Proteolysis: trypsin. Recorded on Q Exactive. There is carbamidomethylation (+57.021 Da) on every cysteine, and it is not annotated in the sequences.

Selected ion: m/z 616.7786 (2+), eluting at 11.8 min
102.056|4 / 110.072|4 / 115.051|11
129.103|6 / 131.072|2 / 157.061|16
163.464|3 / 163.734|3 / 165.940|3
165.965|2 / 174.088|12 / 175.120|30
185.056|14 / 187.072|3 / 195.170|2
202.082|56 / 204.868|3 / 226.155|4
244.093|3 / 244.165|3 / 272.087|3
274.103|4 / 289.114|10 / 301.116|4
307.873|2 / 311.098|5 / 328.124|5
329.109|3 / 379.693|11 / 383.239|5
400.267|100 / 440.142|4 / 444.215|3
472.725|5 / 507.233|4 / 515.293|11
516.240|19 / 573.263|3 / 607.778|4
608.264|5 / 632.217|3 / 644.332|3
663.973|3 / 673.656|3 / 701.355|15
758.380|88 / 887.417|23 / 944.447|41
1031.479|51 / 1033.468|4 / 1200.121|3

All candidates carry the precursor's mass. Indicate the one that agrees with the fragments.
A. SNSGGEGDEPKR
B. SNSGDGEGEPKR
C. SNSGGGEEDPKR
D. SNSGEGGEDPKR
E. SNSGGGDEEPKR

D.

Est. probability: 99%
Peak labels:
102.056,Imm-E
115.051,internal-GG
174.088,a2
175.120,y1
185.056,b2-NH3
187.072,internal-GE
202.082,b2
226.155,internal-PK
244.093,internal-GEG
272.087,b3-NH3
274.103,internal-SGE
289.114,b3
301.116,internal-GEGG
328.124,b4-H2O
329.109,b4-NH3
379.693,y7(2+)
383.239,y3-NH3
400.267,y3
444.215,y8(2+)
472.725,y9(2+)
507.233,y10-H2O(2+)
515.293,y4
516.240,y10(2+)
573.263,y11(2+)
607.778,precursor-H2O(2+)
608.264,precursor-NH3(2+)
644.332,y5
701.355,y6
758.380,y7
887.417,y8
944.447,y9
1031.479,y10